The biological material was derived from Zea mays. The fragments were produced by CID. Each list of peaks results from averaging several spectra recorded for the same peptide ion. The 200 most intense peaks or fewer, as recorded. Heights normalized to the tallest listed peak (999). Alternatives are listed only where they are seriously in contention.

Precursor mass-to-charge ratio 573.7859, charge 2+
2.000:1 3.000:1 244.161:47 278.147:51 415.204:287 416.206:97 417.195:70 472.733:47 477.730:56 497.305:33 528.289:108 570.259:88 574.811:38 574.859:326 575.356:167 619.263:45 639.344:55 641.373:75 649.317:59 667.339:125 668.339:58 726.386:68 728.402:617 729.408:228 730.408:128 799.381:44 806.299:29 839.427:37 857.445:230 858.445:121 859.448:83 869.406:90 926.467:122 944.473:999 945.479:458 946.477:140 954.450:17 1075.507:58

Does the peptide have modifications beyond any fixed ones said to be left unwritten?
No, none.

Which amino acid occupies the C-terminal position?
Lysine [K].

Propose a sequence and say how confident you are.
{"AMSESLIHMK": 0.99}

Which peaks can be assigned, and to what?
y2 at 278.147 | y3 at 415.204 | y4 at 528.289 | y5 at 641.373 | y6 at 728.402 | y7 at 857.445 | y8 at 944.473 | y8++ at 472.733 | y9 at 1075.507 | b6 at 619.263 | b8 at 869.406 | y7-H2O at 839.427 | y8-H2O at 926.467 | int. SESL at 417.195 | y3 13C at 416.206 | y6 13C at 729.408 | y6 13C2 at 730.408 | y7 13C at 858.445 | y7 13C2 at 859.448 | y8 13C at 945.479 | y8 13C2 at 946.477

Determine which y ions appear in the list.
y2, y3, y4, y5, y6, y7, y8 and y9.